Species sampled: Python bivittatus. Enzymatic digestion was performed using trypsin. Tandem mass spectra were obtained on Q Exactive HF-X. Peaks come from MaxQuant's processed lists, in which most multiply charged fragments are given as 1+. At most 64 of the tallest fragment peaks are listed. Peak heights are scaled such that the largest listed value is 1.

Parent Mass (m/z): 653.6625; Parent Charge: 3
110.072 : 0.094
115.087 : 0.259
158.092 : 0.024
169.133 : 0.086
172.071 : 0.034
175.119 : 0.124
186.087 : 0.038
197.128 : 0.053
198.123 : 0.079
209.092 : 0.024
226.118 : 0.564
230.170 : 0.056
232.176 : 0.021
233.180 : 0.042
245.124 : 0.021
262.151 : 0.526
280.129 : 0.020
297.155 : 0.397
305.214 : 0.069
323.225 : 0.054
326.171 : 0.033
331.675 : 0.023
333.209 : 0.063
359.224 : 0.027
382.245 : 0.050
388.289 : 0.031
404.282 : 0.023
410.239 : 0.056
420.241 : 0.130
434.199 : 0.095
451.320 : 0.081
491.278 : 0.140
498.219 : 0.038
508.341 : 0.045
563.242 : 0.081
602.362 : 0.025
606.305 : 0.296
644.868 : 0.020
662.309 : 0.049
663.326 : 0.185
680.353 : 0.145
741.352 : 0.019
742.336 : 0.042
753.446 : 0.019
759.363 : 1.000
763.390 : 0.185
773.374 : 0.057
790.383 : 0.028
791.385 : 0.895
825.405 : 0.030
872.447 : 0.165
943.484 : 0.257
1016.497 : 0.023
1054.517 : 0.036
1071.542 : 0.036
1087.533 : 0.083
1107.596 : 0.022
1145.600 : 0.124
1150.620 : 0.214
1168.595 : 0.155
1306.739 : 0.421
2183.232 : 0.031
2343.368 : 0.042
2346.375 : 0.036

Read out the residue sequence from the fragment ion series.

Precursor m/z = 653.6625, charge = 3+, neutral mass = 1957.966 Da.

Stepping through the y ions from the C-terminus, beginning from water plus a proton (19.018):
y1 175.119: +156.101 = R
y2 262.151: +87.032 = S
y4 434.199: +172.048 = a gap that may be D + G (this step gives no order)
y5 563.242: +129.043 = E
y6 662.309: +99.067 = V
y7 759.363: +97.054 = P
y8 872.447: +113.084 = L/I
y9 943.484: +71.037 = A
y10 1071.542: +128.058 = Q
y11 1168.595: +97.053 = P
Between the last y ion and the whole peptide (MH+): 790.38 = an unresolved gap

b ladder, starting at 1.007 for a proton, read from the N-terminus:
b1 420.241: +419.234 = D with the terminal +304.21
b2 491.278: +71.037 = A
b3 606.305: +115.027 = D
b4 663.326: +57.021 = G
b5 791.385: +128.059 = Q
b7 1016.497: +225.112 = a gap that may be P + Q (this step gives no order)
b8 1087.533: +71.036 = A

Combined: [+304.2071]-DADGQPQALPVE[gap 172.048]SR. These steps give only the mass of each gap. I and L are not distinguished.

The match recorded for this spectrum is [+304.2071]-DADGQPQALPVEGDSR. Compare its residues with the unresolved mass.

GD weighs 172.048, for the gap of 172.048.
Total: 1957.967 Da calculated, 1957.966 Da from the precursor.

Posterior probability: 99%
Marked peaks: y1-NH3 158.092; PV-CO internal 169.133; y1 175.119; GQ internal 186.087; PV internal 197.128; QP-CO internal 198.123; y4-NH3++ 209.092; QP internal 226.118; y2-NH3 245.124; y2 262.151; PQA internal 297.155; cleaved tag 305.214; PVE internal 326.171; PQAL internal 410.239; b1 420.241; y4 434.199; b2 491.278; PVEGD internal 498.219; y5 563.242; b3 606.305; y6 662.309; b4 663.326; y7-H2O 741.352; y7-NH3 742.336; y7 759.363; a5 763.390; b5-H2O 773.374; b5 791.385; y8 872.447; y9 943.484; b7 1016.497; y10-NH3 1054.517; y10 1071.542; b8 1087.533; y11 1168.595